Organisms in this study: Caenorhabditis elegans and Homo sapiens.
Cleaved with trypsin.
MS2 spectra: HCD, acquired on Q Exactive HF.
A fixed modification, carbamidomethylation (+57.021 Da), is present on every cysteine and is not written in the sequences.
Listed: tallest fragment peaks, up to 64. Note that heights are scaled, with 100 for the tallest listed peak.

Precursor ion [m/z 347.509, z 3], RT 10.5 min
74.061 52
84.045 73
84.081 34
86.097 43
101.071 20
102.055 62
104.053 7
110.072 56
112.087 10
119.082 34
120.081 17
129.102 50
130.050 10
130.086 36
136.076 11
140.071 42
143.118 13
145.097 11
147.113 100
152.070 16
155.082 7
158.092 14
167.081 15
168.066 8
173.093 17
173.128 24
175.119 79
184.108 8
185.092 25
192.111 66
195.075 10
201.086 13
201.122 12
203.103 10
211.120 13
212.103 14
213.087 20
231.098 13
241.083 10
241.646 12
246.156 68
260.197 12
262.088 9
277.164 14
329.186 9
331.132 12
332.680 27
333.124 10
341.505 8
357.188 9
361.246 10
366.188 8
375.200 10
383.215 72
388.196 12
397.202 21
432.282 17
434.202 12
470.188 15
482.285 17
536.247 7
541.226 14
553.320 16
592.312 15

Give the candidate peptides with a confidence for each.
QTEEAVHAR (0.99)

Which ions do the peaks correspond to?
y1 (175.12); y2 (246.16); y3 (383.22); y3²⁺ (192.11); y4 (482.29); y4²⁺ (241.65); y5 (553.32); y5²⁺ (277.16); y1-NH3 (158.09); y3-NH3 (366.19); y6-H2O²⁺ (332.68); y7-H2O²⁺ (397.20); b2-H2O (212.10); b2-NH3 (213.09); b4-H2O (470.19); b5-H2O (541.23); a1 (101.07); prec-H2O³⁺ (341.51); immonium T (74.06); immonium E-H2O (84.05); immonium E (102.06); immonium H (110.07); immonium R-NH3 (112.09)

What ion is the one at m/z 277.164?
At m/z 277.164: y5²⁺, corresponding to the last 5 residues (AVHAR), charge 2+.

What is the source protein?
Pyr_redox_2 domain-containing protein (wah-1, Q9U229, Caenorhabditis elegans), residues 182 to 190.

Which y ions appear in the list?
y1, y2, y3, y4 and y5.

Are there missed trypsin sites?
It has none.